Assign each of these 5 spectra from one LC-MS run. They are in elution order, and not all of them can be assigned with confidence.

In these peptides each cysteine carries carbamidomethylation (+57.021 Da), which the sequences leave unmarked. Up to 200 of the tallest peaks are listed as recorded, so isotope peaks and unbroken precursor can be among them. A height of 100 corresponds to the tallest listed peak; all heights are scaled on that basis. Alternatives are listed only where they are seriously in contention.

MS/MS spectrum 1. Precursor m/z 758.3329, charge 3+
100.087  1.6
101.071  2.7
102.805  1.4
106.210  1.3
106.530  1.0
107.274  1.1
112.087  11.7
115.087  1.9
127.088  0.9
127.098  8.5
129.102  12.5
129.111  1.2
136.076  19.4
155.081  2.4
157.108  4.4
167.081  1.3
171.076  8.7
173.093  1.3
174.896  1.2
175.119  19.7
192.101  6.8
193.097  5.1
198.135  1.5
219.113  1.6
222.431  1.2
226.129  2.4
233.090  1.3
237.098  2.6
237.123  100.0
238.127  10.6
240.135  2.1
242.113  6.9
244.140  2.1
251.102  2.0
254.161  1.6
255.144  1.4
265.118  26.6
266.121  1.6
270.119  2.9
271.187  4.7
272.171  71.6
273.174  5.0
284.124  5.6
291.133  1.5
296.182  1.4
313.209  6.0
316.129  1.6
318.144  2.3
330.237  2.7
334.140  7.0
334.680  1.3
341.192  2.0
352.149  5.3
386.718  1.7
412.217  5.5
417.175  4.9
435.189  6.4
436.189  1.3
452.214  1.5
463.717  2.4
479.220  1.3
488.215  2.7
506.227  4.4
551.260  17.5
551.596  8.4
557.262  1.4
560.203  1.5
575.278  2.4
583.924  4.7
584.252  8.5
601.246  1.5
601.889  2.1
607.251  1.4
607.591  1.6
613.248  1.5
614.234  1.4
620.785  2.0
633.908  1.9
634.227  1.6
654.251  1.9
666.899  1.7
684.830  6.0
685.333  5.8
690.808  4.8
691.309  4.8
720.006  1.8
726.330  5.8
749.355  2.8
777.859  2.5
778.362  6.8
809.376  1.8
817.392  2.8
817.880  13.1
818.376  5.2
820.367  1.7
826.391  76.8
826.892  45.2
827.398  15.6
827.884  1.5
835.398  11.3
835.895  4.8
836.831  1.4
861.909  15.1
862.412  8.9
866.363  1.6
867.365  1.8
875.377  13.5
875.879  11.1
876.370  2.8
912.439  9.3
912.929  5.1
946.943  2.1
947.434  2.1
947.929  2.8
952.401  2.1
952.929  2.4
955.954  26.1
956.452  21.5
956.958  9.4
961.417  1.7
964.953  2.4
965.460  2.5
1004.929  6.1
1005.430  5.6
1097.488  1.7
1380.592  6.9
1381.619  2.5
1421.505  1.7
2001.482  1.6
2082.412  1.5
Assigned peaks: 175.119 (y1 +R) | 272.171 (y2 +P) | 875.377 (y15^2) | 961.417 (y17^2 +TA) | 1004.929 (y18^2 +S) | 265.118 (b2 +TY) | 352.149 (b3 +S) | 157.108 (y1-18) | 254.161 (y2-18) | 255.144 (y2-17) | 341.192 (y3-98) | 691.309 (y5-18) | 334.680 (y6-98^2) | 620.785 (y11-98^2) | 684.830 (y12-98^2) | 749.355 (y13-98^2) | 777.859 (y14-98^2) | 826.391 (y15-98^2) | 866.363 (y15-18^2) | 861.909 (y16-98^2) | 912.439 (y17-98^2) | 955.954 (y18-98^2) | 334.140 (b3-18) | 435.189 (b4-18) | 506.227 (b5-18) | 237.123 (a2) | 155.081 (internal PG) | 173.093 (internal TA) | 233.090 (internal YS-18) | 251.102 (internal YS) | 284.124 (internal PGE) | 412.217 (internal PGEK) | 101.071 (imm. Q) | 112.087 (imm. R-17) | 136.076 (imm. Y) | 238.127 (a2 M+1) | 266.121 (b2 M+1) | 273.174 (y2 M+1) | 436.189 (b4-18 M+1) | 685.333 (y12-98^2 M+1) | 826.892 (y15-98^2 M+1) | 827.398 (y15-98^2 M+2) | 862.412 (y16-98^2 M+1) | 875.879 (y15^2 M+1) | 956.452 (y18-98^2 M+1) | 956.958 (y18-98^2 M+2) | 1005.430 (y18^2 M+1)
Best match: TYSTAPGEKQGEEEGRNS[Phospho]PR (near certain)

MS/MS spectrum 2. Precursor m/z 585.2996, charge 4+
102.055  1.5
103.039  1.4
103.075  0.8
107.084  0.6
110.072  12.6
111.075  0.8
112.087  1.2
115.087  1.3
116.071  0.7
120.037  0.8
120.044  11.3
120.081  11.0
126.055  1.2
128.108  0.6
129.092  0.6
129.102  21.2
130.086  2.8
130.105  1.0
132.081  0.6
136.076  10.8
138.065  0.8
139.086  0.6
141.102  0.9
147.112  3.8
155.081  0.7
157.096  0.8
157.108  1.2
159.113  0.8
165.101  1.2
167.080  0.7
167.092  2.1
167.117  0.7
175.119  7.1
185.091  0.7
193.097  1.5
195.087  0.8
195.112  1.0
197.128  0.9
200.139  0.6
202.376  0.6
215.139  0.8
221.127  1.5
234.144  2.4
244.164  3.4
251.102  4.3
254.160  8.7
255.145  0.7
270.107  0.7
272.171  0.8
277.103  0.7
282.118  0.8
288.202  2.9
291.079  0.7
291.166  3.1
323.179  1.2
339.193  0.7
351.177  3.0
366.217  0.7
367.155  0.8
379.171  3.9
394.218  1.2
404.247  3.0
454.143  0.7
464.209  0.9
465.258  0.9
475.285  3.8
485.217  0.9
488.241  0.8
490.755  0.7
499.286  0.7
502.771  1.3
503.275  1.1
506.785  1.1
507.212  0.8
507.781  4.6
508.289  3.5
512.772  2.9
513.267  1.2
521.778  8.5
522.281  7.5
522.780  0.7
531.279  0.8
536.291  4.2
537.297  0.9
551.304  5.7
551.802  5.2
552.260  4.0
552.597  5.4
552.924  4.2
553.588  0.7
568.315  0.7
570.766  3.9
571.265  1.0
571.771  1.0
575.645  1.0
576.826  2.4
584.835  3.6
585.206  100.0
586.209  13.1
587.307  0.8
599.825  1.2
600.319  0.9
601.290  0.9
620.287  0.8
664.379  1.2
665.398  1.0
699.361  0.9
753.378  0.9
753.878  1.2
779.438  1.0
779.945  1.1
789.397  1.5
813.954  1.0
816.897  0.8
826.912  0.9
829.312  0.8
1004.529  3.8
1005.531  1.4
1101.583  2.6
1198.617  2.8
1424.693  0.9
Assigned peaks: 147.112 (y1 +K) | 234.144 (y2 +S) | 291.166 (y3 +G) | 404.247 (y4 +L) | 475.285 (y5 +A) | 1004.529 (y10) | 502.771 (y10^2) | 1101.583 (y11 +P) | 551.304 (y11^2) | 599.825 (y12^2 +P) | 254.160 (b2 +RP) | 282.118 (b5^2 +S[Phospho]AA) | 570.766 (b11^2) | 129.102 (y1-18) | 130.086 (y1-17) | 323.179 (b3-98) | 394.218 (b4-98) | 465.258 (b5-98) | 536.291 (b6-98) | 664.379 (b7-98) | 521.778 (b11-98^2) | 753.378 (b16-98^2) | 826.912 (b17-98^2) | 270.107 (internal PGD) | 379.171 (internal PSGH) | 464.209 (internal PPPGD) | 110.072 (imm. H) | 112.087 (imm. R-17) | 120.081 (imm. F) | 111.075 (imm. H M+1) | 130.105 (y1-18 M+1) | 503.275 (y10^2 M+1) | 522.281 (b11-98^2 M+1) | 522.780 (b11-98^2 M+2) | 537.297 (b6-98 M+1) | 551.802 (y11^2 M+1) | 571.265 (b11^2 M+1) | 571.771 (b11^2 M+2) | 753.878 (b16-98^2 M+1) | 1005.531 (y10 M+1)
Best match: RPS[Phospho]AAAKPSGHPPPGDFIALGSK (near certain)

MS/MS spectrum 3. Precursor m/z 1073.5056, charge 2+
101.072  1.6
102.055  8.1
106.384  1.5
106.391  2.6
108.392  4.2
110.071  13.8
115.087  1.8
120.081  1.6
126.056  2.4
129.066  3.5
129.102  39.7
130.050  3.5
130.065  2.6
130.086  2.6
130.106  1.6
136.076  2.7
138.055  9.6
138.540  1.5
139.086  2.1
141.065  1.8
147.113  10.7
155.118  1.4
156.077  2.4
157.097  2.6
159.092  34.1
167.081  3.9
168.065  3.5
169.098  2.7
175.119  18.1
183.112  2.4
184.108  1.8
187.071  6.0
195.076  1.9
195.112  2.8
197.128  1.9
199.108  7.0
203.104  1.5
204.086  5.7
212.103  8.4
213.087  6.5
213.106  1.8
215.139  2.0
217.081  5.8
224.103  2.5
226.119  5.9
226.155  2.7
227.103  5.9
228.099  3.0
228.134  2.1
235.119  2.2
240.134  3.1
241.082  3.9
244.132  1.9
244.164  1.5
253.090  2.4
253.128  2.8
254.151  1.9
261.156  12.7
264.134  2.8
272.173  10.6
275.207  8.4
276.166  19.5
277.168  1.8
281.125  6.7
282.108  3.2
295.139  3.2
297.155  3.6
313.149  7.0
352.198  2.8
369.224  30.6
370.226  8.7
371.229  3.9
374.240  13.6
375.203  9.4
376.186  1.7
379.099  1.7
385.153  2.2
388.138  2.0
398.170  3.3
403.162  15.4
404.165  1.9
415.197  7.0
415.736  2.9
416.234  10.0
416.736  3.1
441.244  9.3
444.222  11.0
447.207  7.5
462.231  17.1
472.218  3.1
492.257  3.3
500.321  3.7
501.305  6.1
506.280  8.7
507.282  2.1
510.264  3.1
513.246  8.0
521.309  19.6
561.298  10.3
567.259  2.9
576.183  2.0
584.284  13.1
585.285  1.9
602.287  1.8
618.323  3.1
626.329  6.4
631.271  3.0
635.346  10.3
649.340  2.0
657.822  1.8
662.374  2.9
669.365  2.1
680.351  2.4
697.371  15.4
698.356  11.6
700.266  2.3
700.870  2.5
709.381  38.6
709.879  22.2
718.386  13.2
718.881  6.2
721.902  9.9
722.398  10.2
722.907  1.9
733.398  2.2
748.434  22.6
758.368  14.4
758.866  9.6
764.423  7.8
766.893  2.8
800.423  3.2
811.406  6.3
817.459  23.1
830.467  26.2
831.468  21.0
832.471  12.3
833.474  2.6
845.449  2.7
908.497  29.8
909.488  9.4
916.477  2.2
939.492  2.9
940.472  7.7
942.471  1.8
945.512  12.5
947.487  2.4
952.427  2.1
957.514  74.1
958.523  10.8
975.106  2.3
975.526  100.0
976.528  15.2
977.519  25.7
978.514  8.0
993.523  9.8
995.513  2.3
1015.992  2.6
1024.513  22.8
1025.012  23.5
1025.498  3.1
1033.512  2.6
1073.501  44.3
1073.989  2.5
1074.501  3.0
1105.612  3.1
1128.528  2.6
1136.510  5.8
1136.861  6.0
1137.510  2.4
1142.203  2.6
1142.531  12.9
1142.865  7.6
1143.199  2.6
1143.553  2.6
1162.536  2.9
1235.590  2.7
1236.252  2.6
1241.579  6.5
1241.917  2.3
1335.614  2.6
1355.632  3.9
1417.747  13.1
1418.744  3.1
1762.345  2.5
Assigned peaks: 175.119 (y1 +R) | 276.166 (y2 +T) | 462.231 (y4 +GE) | 561.298 (y5 +V) | 698.356 (y6 +H) | 908.497 (y8 +PL) | 758.368 (y13^2) | 217.081 (b2 +SE) | 403.162 (b3 +W) | 631.271 (b5 +LD) | 444.222 (y4-18) | 680.351 (y6-18) | 977.519 (y9-98) | 1105.612 (y10-98) | 1417.747 (y13-98) | 709.381 (y13-98^2) | 766.893 (y14-98^2) | 916.477 (y16-98^2) | 385.153 (b3-18) | 1024.513 (precursor-98^2) | 1073.501 (precursor^2) | 295.139 (internal PSQ-18) | 313.149 (internal PSQ) | 415.197 (internal WLD) | 441.244 (internal PSQK) | 101.072 (imm. Q) | 102.055 (imm. E) | 110.071 (imm. H) | 159.092 (imm. W) | 277.168 (y2 M+1) | 404.165 (b3 M+1) | 709.879 (y13-98^2 M+1) | 758.866 (y13^2 M+1) | 978.514 (y9-98 M+1) | 1025.012 (precursor-98^2 M+1) | 1418.744 (y13-98 M+1)
Best match: SEWLDPSQKS[Phospho]PLHVGETR (near certain)

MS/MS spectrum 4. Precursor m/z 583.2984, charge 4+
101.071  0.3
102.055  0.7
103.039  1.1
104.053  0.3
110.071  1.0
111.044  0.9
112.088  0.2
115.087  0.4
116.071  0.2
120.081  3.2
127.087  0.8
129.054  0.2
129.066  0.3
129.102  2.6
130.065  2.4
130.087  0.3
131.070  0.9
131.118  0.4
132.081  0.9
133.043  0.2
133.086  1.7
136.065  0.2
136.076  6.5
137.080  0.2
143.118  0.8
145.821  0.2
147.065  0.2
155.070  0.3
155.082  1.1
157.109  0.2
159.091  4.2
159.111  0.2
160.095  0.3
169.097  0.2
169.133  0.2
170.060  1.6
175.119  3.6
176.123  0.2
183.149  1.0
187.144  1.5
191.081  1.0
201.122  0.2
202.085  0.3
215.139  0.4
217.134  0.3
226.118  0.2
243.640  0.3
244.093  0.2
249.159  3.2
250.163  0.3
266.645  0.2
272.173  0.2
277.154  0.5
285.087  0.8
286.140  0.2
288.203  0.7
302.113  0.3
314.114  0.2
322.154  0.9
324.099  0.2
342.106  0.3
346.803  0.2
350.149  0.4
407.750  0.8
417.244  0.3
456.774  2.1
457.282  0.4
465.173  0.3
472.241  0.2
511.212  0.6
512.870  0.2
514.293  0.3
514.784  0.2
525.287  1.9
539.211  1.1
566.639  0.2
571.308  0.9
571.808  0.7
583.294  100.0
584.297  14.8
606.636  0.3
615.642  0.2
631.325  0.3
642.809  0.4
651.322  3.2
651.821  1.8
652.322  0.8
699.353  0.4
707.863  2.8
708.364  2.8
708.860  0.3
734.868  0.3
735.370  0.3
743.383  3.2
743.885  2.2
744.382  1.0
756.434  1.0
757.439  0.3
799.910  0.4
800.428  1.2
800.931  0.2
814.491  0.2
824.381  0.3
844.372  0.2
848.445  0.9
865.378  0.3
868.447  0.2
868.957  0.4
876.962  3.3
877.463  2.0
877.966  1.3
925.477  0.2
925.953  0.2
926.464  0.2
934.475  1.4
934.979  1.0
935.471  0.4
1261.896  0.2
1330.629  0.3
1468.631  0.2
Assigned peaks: 175.119 (y1 +R) | 417.244 (y3 +LE) | 756.434 (y6 +PNK) | 456.774 (y7^2 +R) | 571.308 (y9^2 +ND) | 651.322 (y10^2 +C) | 707.863 (y11^2 +L) | 472.241 (y11^3) | 743.383 (y12^2 +A) | 848.445 (y14^2 +PL) | 876.962 (y15^2 +G) | 934.475 (y16^2 +D) | 277.154 (b2 +IY) | 157.109 (y1-18) | 642.809 (y10-17^2) | 699.353 (y11-17^2) | 734.868 (y12-17^2) | 868.447 (y15-17^2) | 925.477 (y16-18^2) | 925.953 (y16-17^2) | 249.159 (a2) | 583.294 (precursor^4) | 127.087 (internal GP-28) | 155.082 (internal GP) | 302.113 (internal WD) | 322.154 (internal YW-28) | 350.149 (internal YW) | 465.173 (internal YWD) | 102.055 (imm. E) | 112.088 (imm. R-17) | 133.043 (imm. C(cam)) | 136.076 (imm. Y) | 159.091 (imm. W) | 137.080 (imm. Y M+1) | 160.095 (imm. W M+1) | 176.123 (y1 M+1) | 250.163 (a2 M+1) | 571.808 (y9^2 M+1) | 651.821 (y10^2 M+1) | 652.322 (y10^2 M+2) | 708.364 (y11^2 M+1) | 708.860 (y11^2 M+2) | 735.370 (y12-17^2 M+1) | 743.885 (y12^2 M+1) | 744.382 (y12^2 M+2) | 757.439 (y6 M+1) | 877.463 (y15^2 M+1) | 877.966 (y15^2 M+2) | 934.979 (y16^2 M+1)
Best match: IYWDGPLALCNDRPNKLER (near certain)

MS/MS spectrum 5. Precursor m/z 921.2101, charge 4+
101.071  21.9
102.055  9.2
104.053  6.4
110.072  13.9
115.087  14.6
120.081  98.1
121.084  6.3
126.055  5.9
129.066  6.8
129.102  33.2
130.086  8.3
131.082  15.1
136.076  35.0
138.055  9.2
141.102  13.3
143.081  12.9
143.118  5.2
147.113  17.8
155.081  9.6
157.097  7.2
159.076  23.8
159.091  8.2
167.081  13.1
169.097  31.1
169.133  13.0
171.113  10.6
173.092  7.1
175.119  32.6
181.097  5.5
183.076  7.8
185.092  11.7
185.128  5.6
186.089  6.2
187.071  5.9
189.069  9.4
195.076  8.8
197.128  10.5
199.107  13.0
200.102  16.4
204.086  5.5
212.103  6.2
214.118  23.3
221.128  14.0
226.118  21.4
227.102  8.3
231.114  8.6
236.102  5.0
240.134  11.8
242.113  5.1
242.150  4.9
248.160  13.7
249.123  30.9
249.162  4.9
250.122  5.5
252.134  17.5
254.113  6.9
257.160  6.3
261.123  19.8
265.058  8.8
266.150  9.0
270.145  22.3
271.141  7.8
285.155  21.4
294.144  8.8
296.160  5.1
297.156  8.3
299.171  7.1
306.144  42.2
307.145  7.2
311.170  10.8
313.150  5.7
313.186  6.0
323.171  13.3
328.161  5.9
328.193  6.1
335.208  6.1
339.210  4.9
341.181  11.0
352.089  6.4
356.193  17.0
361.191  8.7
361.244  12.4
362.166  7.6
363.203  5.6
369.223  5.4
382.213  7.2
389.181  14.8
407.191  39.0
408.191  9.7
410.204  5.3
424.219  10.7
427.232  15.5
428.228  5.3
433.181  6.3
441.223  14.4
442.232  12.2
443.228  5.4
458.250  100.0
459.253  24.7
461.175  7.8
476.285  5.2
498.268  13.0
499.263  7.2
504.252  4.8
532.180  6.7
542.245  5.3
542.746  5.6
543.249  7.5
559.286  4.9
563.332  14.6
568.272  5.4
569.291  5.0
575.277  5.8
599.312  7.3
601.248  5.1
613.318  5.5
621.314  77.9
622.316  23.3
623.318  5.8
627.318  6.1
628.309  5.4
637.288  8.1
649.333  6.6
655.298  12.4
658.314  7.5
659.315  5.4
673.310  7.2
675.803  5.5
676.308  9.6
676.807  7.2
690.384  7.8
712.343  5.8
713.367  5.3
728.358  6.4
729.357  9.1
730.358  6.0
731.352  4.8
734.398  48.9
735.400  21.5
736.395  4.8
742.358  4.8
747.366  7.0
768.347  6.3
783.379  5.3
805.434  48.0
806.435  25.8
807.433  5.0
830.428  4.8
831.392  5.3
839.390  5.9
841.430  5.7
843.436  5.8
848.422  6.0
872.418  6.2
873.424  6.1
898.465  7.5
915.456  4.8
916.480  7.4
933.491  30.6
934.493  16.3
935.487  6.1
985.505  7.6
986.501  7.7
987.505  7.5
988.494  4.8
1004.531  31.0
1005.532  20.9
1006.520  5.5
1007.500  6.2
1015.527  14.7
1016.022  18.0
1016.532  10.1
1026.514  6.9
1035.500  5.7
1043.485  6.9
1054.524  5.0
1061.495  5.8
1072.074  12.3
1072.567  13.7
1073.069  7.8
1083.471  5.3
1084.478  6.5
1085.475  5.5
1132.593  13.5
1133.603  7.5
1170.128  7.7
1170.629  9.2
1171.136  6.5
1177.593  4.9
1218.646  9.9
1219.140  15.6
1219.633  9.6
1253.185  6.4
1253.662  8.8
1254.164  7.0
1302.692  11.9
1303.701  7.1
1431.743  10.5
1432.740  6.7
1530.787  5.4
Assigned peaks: 175.119 (y1 +R) | 458.250 (y3 +PW) | 621.314 (y4 +Y) | 734.398 (y5 +L) | 805.434 (y6 +A) | 933.491 (y7 +Q) | 1004.531 (y8 +A) | 1132.593 (y9 +Q) | 1302.692 (y11 +GL) | 1431.743 (y12 +E) | 1015.527 (y18^2) | 1072.074 (y19^2 +L) | 1170.128 (y21^2 +PV) | 159.076 (b2 +SA) | 306.144 (b3 +F) | 407.191 (b4 +T) | 575.277 (b6 +PA) | 747.366 (b8 +TA) | 848.422 (b9 +T) | 441.223 (y3-17) | 1006.520 (y18-18^2) | 1253.662 (y23-17^2) | 389.181 (b4-18) | 658.314 (b7-18) | 729.357 (b8-18) | 1061.495 (b12-98) | 131.082 (a2) | 141.102 (internal PA-28) | 143.118 (internal LG-28) | 155.081 (internal AT-18) | 157.097 (internal PS-28) | 167.081 (internal PS-18) | 169.097 (internal PA) | 169.133 (internal PV-28) | 171.113 (internal LG) | 173.092 (internal AT) | 181.097 (internal TP-18) | 185.092 (internal PS) | 185.128 (internal AL) | 186.089 (internal GQ) | 187.071 (internal GE) | 197.128 (internal PV) | 199.107 (internal TP) | 200.102 (internal QA) | 221.128 (internal FT-28) | 231.114 (internal FT-18) | 242.150 (internal LQ) | 249.123 (internal FT) | 252.134 (internal TPA-18) | 261.123 (internal YP) | 265.058 (internal S[Phospho]P) | 270.145 (internal TPA) | 271.141 (internal AQA) | 299.171 (internal LGQ) | 313.186 (internal LQA) | 328.161 (internal QAQ) | 341.181 (internal PATA) | 352.089 (internal SS[Phospho]P) | 356.193 (internal LGQG) | 442.232 (internal PATAT) | 101.071 (imm. Q) | 102.055 (imm. E) | 120.081 (imm. F) | 136.076 (imm. Y) | 159.091 (imm. W) | 121.084 (imm. F M+1) | 307.145 (b3 M+1) | 408.191 (b4 M+1) | 459.253 (y3 M+1) | 622.316 (y4 M+1) | 623.318 (y4 M+2) | 659.315 (b7-18 M+1) | 730.358 (b8-18 M+1) | 735.400 (y5 M+1) | 806.435 (y6 M+1) | 807.433 (y6 M+2) | 934.493 (y7 M+1) | 1005.532 (y8 M+1) | 1016.022 (y18^2 M+1) | 1016.532 (y18^2 M+2) | 1072.567 (y19^2 M+1) | 1073.069 (y19^2 M+2) | 1133.603 (y9 M+1) | 1170.629 (y21^2 M+1) | 1171.136 (y21^2 M+2) | 1254.164 (y23-17^2 M+1) | 1303.701 (y11 M+1) | 1432.740 (y12 M+1)
Best match: SAFTPATATGSS[Phospho]PSPVLGQGEKVEGLQAQALYPWR (toss-up) or SAFTPATATGSSPS[Phospho]PVLGQGEKVEGLQAQALYPWR (long shot) or SAFTPATATGS[Phospho]SPSPVLGQGEKVEGLQAQALYPWR (long shot)

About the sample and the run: This one is from Homo sapiens. Recorded for this sample: health: multiple myeloma; strain: AMO-1; extract: phosphopeptide enrichment (Fe3+-IMAC). The sample was digested using trypsin. The measurements used Q Exactive Plus as the mass spectrometer and HCD for fragmentation.